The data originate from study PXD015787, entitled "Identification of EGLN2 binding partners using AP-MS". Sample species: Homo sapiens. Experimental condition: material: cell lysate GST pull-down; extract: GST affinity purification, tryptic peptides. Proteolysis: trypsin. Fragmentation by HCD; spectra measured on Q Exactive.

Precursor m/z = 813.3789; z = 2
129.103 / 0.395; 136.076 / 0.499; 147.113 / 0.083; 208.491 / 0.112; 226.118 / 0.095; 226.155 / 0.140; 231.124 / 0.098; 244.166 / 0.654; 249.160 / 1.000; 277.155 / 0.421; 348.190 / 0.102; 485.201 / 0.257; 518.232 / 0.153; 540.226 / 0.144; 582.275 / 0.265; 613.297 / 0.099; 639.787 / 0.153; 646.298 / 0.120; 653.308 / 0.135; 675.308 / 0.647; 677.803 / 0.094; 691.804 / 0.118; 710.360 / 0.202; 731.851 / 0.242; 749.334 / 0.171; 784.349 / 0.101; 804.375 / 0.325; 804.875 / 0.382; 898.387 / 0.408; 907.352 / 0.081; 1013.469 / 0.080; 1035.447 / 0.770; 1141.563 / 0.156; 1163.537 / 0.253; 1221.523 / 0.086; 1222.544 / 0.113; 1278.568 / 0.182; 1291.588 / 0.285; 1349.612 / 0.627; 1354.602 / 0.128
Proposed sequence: no reliable match
Precursor neutral mass: 1624.743 Da